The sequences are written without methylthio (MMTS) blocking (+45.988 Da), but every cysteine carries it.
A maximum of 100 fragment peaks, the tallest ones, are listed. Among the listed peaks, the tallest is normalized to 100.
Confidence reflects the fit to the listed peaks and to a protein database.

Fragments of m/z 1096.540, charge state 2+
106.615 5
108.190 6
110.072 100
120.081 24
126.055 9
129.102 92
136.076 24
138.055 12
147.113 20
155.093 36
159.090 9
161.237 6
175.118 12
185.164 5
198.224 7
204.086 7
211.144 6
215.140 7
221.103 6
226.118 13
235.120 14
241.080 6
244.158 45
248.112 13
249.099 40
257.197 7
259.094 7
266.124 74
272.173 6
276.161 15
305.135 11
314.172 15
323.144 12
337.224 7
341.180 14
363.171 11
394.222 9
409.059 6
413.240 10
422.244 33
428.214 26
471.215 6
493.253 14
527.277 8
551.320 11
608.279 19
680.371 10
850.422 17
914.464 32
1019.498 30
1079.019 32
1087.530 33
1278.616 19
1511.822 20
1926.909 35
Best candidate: HQGVADKNWEISFEEFKK (0.99)
Modifications: none; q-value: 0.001; Protein match: Periplasmic nitrate reductase (napA, A8FLJ3); Location: 351-368
Peaks accounted for: 110.072 is imm(H), 120.081 is imm(F), 129.102 is y1-H2O, 147.113 is y1, 159.090 is imm(W), 241.080 is internal EE-H2O, 248.112 is b2-H2O, 249.099 is b2-NH3, 257.197 is y2-H2O, 259.094 is internal EE, 266.124 is b2, 305.135 is b3-H2O, 323.144 is b3, 493.253 is b5, 551.320 is y4, 608.279 is b6, 850.422 is b8, 914.464 is y7, 1019.498 is y17-NH3 2+, 1087.530 is parent-H2O 2+, 1278.616 is b11

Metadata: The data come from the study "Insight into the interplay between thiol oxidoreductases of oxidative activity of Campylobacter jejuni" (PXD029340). The biological material was derived from Campylobacter jejuni subsp. jejuni 81116. Sample details: strain: 81116; genome: CP000814; material: cells; extract: periplasmic proteins (osmotic shock, TCA precipitation); medium: BHI with 5% fetal bovine serum; time: 16-18 h; setting: microaerobic, 37 °C. The peptides result from digestion with trypsin. Acquisition was done on Q Exactive.